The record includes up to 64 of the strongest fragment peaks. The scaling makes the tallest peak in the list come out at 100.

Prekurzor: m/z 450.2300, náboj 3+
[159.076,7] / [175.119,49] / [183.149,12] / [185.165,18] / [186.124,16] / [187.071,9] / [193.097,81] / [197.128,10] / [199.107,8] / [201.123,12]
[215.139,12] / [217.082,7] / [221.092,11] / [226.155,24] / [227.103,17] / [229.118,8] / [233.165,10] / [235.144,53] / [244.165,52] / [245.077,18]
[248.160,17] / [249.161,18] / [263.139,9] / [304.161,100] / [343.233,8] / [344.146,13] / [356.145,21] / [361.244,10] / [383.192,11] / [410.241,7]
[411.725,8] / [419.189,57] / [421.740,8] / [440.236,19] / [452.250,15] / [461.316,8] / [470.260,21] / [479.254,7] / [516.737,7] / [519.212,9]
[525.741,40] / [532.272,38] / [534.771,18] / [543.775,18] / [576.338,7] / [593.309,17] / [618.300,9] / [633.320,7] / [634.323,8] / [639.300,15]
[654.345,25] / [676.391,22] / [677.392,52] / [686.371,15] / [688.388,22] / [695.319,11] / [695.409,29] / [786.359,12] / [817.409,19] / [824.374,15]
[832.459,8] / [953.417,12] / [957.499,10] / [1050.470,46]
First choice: LGKPEEYIDER
Probability correct: 99%
Molecular formula: C59H93N15O21 | Matched intensity: 35% | Cleavages seen: 9 of 10 | Organism: Aquifex aeolicus | Order not shown by the fragments: G2-K3
Fragment assignments:
m/z 304.161: y2
m/z 419.189: y3
m/z 175.119: y1
m/z 1050.470: y8
m/z 525.741: y8++
m/z 532.272: y4
m/z 654.345: b6
m/z 356.145: int(PEE)
m/z 817.409: b7
m/z 824.374: y6
m/z 953.417: y7
m/z 519.212: int(PEEY)
m/z 618.300: y10++
m/z 516.737: y8-H2O++

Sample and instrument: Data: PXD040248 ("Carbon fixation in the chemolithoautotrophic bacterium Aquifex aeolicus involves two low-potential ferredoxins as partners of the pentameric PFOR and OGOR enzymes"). Source species: Aquifex aeolicus. Shotgun proteomic profiling of the chemolithoautotrophic hyperthermophile Aquifex aeolicus grown on hydrogen, thiosulfate and CO2, to check which carbon fixation enzymes (reverse TCA cycle, putative Wood-Ljungdahl-like pathway) are produced. These two runs are duplicate total-protein extracts prepared with the S-Trap method; there is no experimental contrast. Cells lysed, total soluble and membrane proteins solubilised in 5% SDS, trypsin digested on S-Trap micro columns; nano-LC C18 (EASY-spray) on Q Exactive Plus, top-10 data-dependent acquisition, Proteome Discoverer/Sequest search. Enzymatic digestion was performed using trypsin. Spectra were acquired by HCD fragmentation.